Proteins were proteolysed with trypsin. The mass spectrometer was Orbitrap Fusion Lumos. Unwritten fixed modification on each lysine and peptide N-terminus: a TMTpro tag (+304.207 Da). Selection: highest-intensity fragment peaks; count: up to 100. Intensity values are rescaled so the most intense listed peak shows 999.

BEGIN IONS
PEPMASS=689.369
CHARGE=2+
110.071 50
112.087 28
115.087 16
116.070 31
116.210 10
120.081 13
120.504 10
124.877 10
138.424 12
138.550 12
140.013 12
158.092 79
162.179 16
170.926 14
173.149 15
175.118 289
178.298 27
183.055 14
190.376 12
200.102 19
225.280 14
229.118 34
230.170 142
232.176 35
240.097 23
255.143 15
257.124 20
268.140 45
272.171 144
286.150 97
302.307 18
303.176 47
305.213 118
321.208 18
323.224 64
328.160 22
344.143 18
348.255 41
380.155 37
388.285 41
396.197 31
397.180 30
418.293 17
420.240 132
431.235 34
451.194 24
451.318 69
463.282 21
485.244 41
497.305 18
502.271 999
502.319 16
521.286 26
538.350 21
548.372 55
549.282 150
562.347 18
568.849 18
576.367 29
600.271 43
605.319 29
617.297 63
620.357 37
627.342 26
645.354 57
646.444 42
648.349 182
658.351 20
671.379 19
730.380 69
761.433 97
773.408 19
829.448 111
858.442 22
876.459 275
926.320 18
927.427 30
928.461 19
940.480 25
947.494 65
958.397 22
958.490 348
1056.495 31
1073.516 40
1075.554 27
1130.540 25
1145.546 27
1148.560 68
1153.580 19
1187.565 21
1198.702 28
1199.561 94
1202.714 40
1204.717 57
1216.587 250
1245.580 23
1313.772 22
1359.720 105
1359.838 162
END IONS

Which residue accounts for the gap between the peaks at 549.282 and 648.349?
The residue mass of valine (V) is 99.068, which matches the gap of 99.067.

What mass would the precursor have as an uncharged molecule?
1376.723 Da [(m/z − 1.00728) × 2].

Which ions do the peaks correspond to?
175.118 = y1, 303.176 = y2, 431.235 = y3, 502.271 = y4, 617.297 = y5, 730.380 = y6, 829.448 = y7, 958.490 = y8, 420.240 = b1, 549.282 = b2, 648.349 = b3, 761.433 = b4, 876.459 = b5, 947.494 = b6, 1075.554 = b7, 158.092 = y1-NH3, 286.150 = y2-NH3, 485.244 = y4-NH3, 600.271 = y5-NH3, 940.480 = y8-H2O, 858.442 = b5-H2O, 521.286 = a2, 620.357 = a3, 200.102 = AQ internal, 229.118 = EV internal, 257.124 = QQ internal, 328.160 = AQQ internal, 112.087 = imm(R-NH3), 305.213 = whole tag

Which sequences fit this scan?
1. DEVLDAQQR 99%

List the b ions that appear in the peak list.
b1, b2, b3, b4, b5, b6 and b7.

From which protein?
Nitric oxide synthase 3 (Nos3, P70313), residues 1058 to 1066.

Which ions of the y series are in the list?
y1, y2, y3, y4, y5, y6, y7 and y8.